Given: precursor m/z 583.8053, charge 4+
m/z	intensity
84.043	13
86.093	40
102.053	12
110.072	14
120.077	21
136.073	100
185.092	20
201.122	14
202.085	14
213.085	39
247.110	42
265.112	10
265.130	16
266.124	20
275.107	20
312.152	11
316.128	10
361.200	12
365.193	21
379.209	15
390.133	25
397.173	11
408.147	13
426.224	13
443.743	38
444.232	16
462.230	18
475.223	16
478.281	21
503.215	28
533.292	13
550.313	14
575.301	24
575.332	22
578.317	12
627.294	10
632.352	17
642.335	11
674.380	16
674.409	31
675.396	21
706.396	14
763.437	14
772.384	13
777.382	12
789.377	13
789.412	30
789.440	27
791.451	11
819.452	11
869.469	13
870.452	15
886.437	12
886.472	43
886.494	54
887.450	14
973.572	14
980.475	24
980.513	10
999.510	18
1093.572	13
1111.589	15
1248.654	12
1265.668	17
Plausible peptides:
1. EYDLIVHQLATYPDVNNSIK, 90%
Mods: none; Monoisotopic mass: 2331.1747 Da; Explained intensity: 39%; Bonds covered: 8 of 19; Protein: Vacuolar protein sorting-associated protein 26A (VPS26A, O75436); Residues: 146-165; Organism: Homo sapiens; Order not shown by the fragments: E1-D3, L4-H7, Q8-L9, A10-T11, N16-K20
Fragment assignments: Imm-Y (136.073), y8 (886.472), y8++ (443.743), y7 (789.412), b4-H2O (503.215), b3-H2O (390.133), b8-H2O (980.475), y5 (575.332), int. IVHQ (478.281), b2-H2O (275.107), b11-H2O (1265.668), int. YPDV (475.223), y6 (674.380), b9 (1111.589), b7 (870.452), Imm-H (110.072), b3 (408.147), b9-H2O (1093.572), b13++ (772.384), b11++ (642.335), int. NNS (316.128)

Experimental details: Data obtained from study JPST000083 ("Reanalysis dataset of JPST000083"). Organism: Homo sapiens. Deep proteome profiling of a human induced pluripotent stem cell line by single-shot LC-MS/MS on a two-meter monolithic silica C18 capillary column without prefractionation. there are no experimental groups. The sample: strain: 414C2 induced pluripotent stem cell line; material: cells. Protein cleavage by trypsin. Mass spectrometer used: TripleTOF 5600.